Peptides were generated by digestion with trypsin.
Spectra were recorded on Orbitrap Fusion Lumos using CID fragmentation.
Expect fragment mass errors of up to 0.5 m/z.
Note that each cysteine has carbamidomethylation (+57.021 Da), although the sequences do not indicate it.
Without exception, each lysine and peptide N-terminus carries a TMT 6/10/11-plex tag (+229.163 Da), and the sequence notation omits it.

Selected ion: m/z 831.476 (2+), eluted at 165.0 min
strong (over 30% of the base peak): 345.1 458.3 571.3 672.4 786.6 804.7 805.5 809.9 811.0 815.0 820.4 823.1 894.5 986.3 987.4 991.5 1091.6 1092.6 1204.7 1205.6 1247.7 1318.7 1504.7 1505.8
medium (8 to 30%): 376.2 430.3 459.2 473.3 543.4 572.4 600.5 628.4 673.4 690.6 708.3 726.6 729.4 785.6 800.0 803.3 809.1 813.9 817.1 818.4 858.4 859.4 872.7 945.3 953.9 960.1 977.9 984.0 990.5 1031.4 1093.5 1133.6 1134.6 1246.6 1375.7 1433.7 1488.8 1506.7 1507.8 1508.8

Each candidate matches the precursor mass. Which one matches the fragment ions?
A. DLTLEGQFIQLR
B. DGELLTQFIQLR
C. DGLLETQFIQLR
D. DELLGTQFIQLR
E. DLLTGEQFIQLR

E; DLLTGEQFIQLR. How many b and y ions match? 10 for A, 6 for B, 7 for C, 6 for D and 13 for E.

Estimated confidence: 0.99
Explained peaks: 804.7 [y6+]; 990.5 [y8+ +GE]; 1091.6 [y9+ +T]; 1204.7 [y10+ +L]; 345.1 [b1+ +D]; 458.3 [b2+ +L]; 571.3 [b3+ +L]; 672.4 [b4+ +T]; 729.4 [b5+ +G]; 858.4 [b6+ +E]; 1133.6 [b8+ +QF]; 1246.6 [b9+ +I]; 430.3 [a2+]; 543.4 [a3+]; 459.2 [b2+ 13C]; 572.4 [b3+ 13C]